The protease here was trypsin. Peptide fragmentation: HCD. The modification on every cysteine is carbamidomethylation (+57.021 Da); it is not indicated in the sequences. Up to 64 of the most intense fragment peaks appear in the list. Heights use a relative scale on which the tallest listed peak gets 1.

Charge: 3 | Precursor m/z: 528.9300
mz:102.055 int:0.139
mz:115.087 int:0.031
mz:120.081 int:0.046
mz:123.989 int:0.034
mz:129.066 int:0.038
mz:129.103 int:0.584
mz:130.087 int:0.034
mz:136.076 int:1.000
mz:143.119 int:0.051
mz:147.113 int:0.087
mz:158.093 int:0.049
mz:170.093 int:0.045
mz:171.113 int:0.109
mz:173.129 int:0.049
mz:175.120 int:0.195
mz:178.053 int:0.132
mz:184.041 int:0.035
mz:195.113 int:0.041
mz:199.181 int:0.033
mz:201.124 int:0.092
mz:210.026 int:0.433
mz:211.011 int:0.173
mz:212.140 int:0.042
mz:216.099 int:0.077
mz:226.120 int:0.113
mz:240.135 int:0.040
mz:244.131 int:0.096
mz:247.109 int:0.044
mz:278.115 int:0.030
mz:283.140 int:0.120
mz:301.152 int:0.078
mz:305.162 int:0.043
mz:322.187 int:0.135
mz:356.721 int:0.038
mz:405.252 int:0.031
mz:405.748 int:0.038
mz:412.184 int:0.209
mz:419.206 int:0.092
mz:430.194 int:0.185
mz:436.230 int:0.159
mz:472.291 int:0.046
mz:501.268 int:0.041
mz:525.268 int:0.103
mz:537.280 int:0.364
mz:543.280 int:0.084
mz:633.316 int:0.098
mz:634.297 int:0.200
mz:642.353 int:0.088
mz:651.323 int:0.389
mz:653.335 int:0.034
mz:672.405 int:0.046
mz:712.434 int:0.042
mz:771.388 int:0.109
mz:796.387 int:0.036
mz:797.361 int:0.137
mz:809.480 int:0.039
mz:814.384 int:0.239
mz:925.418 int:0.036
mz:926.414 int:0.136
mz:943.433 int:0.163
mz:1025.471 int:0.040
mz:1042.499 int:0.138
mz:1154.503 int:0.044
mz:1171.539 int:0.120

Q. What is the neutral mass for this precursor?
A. The m/z less the proton mass (1.00728), all multiplied by 3, is 1583.768 Da.

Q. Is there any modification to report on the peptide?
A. No, none.

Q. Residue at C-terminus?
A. Arginine [R].

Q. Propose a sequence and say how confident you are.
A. IGDKEVEYNTNFR (highly likely)

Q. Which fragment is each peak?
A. [(175.120, "y1 +R"), (322.187, "y2 +F"), (436.230, "y3 +N"), (537.280, "y4 +T"), (651.323, "y5 +N"), (814.384, "y6 +Y"), (943.433, "y7 +E"), (1042.499, "y8 +V"), (1171.539, "y9 +E"), (171.113, "b2 +IG"), (543.280, "b5 +DKE"), (642.353, "b6 +V"), (771.388, "b7 +E"), (158.093, "y1-NH3"), (305.162, "y2-NH3"), (419.206, "y3-NH3"), (633.316, "y5-H2O"), (634.297, "y5-NH3"), (796.387, "y6-H2O"), (797.361, "y6-NH3"), (925.418, "y7-H2O"), (926.414, "y7-NH3"), (1025.471, "y8-NH3"), (1154.503, "y9-NH3"), (525.268, "b5-H2O"), (143.119, "a2"), (216.099, "internal NT"), (244.131, "internal DK"), (278.115, "internal YN"), (301.152, "internal GDK"), (430.194, "internal GDKE"), (102.055, "imm. E"), (120.081, "imm. F"), (136.076, "imm. Y")]

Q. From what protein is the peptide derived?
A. Dynein axonemal heavy chain 2 (DNAH2, Q9P225), residues 3470 to 3482.